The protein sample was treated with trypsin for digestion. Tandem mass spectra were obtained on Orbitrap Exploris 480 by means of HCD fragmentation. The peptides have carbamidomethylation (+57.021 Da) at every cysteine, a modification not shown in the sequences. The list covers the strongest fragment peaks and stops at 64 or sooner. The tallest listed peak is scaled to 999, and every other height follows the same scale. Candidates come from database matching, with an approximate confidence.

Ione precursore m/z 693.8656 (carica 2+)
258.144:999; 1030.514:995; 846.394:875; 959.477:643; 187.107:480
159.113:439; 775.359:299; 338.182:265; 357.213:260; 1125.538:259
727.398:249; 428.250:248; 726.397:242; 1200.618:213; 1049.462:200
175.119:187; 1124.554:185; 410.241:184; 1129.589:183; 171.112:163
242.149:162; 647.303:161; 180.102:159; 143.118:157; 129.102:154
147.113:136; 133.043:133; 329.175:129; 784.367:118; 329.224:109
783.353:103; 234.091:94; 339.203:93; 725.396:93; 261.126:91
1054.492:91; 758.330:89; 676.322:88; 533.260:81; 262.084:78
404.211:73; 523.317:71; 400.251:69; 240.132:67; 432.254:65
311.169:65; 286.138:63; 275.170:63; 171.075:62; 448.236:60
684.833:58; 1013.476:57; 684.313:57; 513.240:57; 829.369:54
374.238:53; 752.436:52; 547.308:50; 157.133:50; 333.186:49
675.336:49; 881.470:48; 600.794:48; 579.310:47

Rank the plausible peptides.
SVAVAIAQNEQEK [99%]

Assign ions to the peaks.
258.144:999 [b3]; 1030.514:995 [y9]; 846.394:875 [y7]; 959.477:643 [y8]; 187.107:480 [b2]
159.113:439 [a2]; 775.359:299 [y6]; 338.182:265 [none]; 357.213:260 [b4]; 1125.538:259 [none]
727.398:249 [none]; 428.250:248 [b5]; 726.397:242 [none]; 1200.618:213 [y11]; 1049.462:200 [none]
175.119:187 [none]; 1124.554:185 [none]; 410.241:184 [b5-H2O]; 1129.589:183 [y10]; 171.112:163 [internal VA]
242.149:162 [internal AVA]; 647.303:161 [y5]; 180.102:159 [none]; 143.118:157 [internal VA-CO]; 129.102:154 [y1-H2O]
147.113:136 [y1]; 133.043:133 [none]; 329.175:129 [none]; 784.367:118 [none]; 329.224:109 [none]
783.353:103 [none]; 234.091:94 [none]; 339.203:93 [b4-H2O]; 725.396:93 [none]; 261.126:91 [none]
1054.492:91 [none]; 758.330:89 [y6-NH3]; 676.322:88 [none]; 533.260:81 [y4]; 262.084:78 [none]
404.211:73 [y3]; 523.317:71 [none]; 400.251:69 [none]; 240.132:67 [b3-H2O]; 432.254:65 [none]
311.169:65 [none]; 286.138:63 [none]; 275.170:63 [none]; 171.075:62 [none]; 448.236:60 [none]
684.833:58 [none]; 1013.476:57 [none]; 684.313:57 [none]; 513.240:57 [none]; 829.369:54 [y7-NH3]
374.238:53 [none]; 752.436:52 [none]; 547.308:50 [none]; 157.133:50 [none]; 333.186:49 [none]
675.336:49 [none]; 881.470:48 [none]; 600.794:48 [none]; 579.310:47 [none]